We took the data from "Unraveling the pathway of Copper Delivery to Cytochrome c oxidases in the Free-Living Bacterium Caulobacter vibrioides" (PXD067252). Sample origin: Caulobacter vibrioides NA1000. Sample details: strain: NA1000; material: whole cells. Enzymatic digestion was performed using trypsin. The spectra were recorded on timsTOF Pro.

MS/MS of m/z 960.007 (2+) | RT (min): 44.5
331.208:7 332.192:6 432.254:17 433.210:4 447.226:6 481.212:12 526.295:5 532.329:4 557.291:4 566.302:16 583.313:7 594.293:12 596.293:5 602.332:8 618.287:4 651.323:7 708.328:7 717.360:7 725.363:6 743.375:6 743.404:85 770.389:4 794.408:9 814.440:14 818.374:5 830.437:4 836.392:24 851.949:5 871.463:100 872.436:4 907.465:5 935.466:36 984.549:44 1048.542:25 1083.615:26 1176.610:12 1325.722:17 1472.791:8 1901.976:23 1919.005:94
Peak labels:
- y9, 871.46
- parent, 1919.01
- y7, 743.40
- y10, 984.55
- b9, 935.47
- y11, 1083.62
- b10, 1048.54
- b8, 836.39
- y14, 1325.72
- y4, 432.25
- y8, 814.44
- b12, 1176.61
- b5, 594.29
- y16++, 794.41
- y15, 1472.79
- b6, 651.32
- y3, 331.21
- b7, 708.33
- b3, 332.19
- b4, 447.23
- b8-H2O, 818.37
- a9, 907.47
- int(LDFG), 433.21
Putative IDs:
1) AFLDFGGQVIGAPDVTGVR, 0.99
Modifications: none; Formula: C87H135N23O26; Matched intensity: 82%; Species: Caulobacter vibrioides; Measured neutral mass: 1917.999 Da; Order taken from the database: A1-L3, P13-V15, G17-R19